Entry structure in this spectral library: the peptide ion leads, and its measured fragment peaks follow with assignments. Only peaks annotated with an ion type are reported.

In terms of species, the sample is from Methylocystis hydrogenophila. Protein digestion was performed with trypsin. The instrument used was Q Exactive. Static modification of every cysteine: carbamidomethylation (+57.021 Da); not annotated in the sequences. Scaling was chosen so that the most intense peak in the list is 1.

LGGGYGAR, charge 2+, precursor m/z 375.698
1) 86.097:1.000 <Imm-L/I>
2) 87.056:0.017 <GG-CO internal>
3) 112.087:0.022 <Imm-R-NH3>
4) 115.051:0.012 <GG internal>
5) 136.076:0.081 <Imm-Y>
6) 143.118:0.083 <a2>
7) 158.093:0.019 <y1-NH3>
8) 171.113:0.135 <b2>
9) 175.119:0.096 <y1>
10) 228.134:0.013 <b3>
11) 233.624:0.014 <y4++>
12) 246.156:0.028 <y2>
13) 286.151:0.025 <y3-NH3>
14) 303.178:0.056 <y3>
15) 466.242:0.025 <y4>
16) 523.264:0.030 <y5>
17) 580.284:0.214 <y6>
18) 637.305:0.421 <y7>
Assignment confidence: near certain

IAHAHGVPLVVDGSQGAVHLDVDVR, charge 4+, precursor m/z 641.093
1) 183.149:0.237 <PL-CO internal>
2) 211.144:0.184 <PL internal>
3) 237.135:0.047 <VH internal>
4) 274.187:1.000 <y2>
5) 294.155:0.044 <b6++>
6) 310.212:0.118 <VPL internal>
7) 322.187:0.045 <b3>
8) 343.691:0.159 <b7++>
9) 389.213:0.043 <y3>
10) 392.216:0.336 <b8++>
11) 427.228:0.036 <y7++>
12) 448.759:0.275 <b9++>
13) 488.281:0.091 <y4>
14) 498.292:0.098 <b10++>
15) 530.283:0.054 <b5>
16) 540.793:0.078 <y10++>
17) 587.304:0.158 <b6>
18) 595.817:0.034 <y11-H2O++>
19) 596.309:0.053 <y11-NH3++>
20) 603.308:0.114 <y5>
21) 604.827:0.039 <y11++>
22) 626.005:0.040 <y18+++>
23) 648.340:0.075 <y12++>
24) 658.378:0.149 <a7>
25) 676.849:0.233 <y13++>
26) 686.373:0.794 <b7>
27) 716.395:0.151 <y6>
28) 725.354:0.049 <y14-H2O++>
29) 725.849:0.059 <y14-NH3++>
30) 734.363:0.451 <y14++>
31) 774.894:0.040 <y15-H2O++>
32) 775.385:0.053 <y15-NH3++>
33) 783.428:0.040 <b8>
34) 783.897:0.342 <y15++>
35) 833.432:0.157 <y16++>
36) 853.451:0.371 <y7>
37) 868.519:0.044 <a9>
38) 889.965:0.043 <y17++>
39) 896.510:0.408 <b9>
40) 952.522:0.138 <y8>
41) 995.580:0.207 <b10>
42) 1023.549:0.062 <y9>
43) 1080.576:0.207 <y10>
Assignment confidence: near certain

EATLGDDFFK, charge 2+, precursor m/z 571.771
1) 84.045:0.082 <Imm-E-H2O>
2) 84.081:0.058 <Imm-K-NH3>
3) 86.097:1.000 <Imm-L/I>
4) 102.055:0.088 <a1>
5) 120.081:0.205 <Imm-F>
6) 129.103:0.103 <y1-H2O>
7) 130.086:0.075 <y1-NH3>
8) 147.113:0.167 <y1>
9) 173.092:0.285 <a2>
10) 183.077:0.155 <b2-H2O>
11) 187.144:0.284 <TL-CO internal>
12) 197.129:0.043 <TL-H2O internal>
13) 201.087:0.184 <b2>
14) 215.139:0.061 <TL internal>
15) 231.061:0.070 <DD internal>
16) 284.124:0.209 <b3-H2O>
17) 288.083:0.065 <GDD internal>
18) 294.181:0.193 <y2>
19) 302.135:0.063 <b3>
20) 397.208:0.037 <b4-H2O>
21) 435.151:0.073 <GDDF internal>
22) 441.250:0.098 <y3>
23) 498.244:0.028 <y9-H2O++>
24) 556.276:0.114 <y4>
25) 671.299:0.070 <y5>
26) 728.324:0.912 <y6>
27) 841.410:0.232 <y7>
28) 942.457:0.154 <y8>
Assignment confidence: near certain